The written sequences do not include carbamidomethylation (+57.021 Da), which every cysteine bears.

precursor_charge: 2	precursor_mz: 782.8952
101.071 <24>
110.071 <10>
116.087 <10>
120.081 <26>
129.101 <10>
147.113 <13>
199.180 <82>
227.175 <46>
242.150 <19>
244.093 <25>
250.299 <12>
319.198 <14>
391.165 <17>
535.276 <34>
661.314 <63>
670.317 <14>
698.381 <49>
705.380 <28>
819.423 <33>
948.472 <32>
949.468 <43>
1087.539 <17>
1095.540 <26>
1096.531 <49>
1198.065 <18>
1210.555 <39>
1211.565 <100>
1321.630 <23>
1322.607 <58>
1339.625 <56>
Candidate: LLQDFENGLTDTAK
Chance of being right: 0.99
Chemical formula: C68H109N17O25
Error: -1.4 ppm
Matched intensity: 43%
Bond coverage: 9 of 13
Organism: Toxoplasma gondii
Observed mass: 1563.776 Da
Labelled peaks: 147.113 y1, 319.198 y3, 535.276 y5, 705.380 y7, 819.423 y8, 948.472 y9, 1095.540 y10, 1210.555 y11, 227.175 b2, 129.101 y1-H2O, 199.180 a2, 391.165 int QDF, 101.071 imm Q, 120.081 imm F

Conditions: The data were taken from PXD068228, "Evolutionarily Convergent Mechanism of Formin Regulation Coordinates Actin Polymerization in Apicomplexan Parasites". The material is from Toxoplasma gondii ME49. Sample details: strain: ME49; extract: in-gel tryptic digest. Proteins were cut into peptides with trypsin. Instrument used: Orbitrap Eclipse.